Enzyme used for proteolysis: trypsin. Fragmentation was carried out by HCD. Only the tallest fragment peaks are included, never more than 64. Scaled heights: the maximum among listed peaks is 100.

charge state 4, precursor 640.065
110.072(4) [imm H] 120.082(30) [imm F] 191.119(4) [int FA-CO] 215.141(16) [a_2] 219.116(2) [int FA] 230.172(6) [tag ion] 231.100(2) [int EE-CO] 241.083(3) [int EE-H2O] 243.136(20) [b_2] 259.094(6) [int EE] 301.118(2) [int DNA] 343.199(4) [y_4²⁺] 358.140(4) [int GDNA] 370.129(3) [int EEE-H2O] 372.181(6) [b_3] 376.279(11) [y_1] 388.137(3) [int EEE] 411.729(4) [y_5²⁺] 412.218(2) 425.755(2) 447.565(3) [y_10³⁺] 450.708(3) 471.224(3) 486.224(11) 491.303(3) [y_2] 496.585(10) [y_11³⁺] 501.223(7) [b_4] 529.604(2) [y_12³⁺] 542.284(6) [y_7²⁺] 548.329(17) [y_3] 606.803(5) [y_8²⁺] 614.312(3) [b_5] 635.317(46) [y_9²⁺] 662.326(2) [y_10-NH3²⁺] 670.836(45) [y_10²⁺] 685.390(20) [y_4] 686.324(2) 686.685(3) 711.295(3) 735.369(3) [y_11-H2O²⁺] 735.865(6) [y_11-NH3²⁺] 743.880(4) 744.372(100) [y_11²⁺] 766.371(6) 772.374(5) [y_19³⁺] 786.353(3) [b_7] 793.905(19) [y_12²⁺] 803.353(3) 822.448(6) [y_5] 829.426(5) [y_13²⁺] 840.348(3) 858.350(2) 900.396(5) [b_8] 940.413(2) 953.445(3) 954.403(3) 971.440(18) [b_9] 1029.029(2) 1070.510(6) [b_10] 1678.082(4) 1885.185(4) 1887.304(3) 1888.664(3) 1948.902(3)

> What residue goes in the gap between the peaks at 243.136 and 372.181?
That is a gap of 129.045, so it matches glutamate (E) (residue mass 129.043).

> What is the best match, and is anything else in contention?
IEEELGDNAVFAGENFHHGDK(tmt)
Probability correct: 99%
Not ruled out: none in contention

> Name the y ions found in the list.
y1, y2, y3, y4, y5, y7, y8, y9, y10, y11, y12, y13 and y19.

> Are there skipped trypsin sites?
No.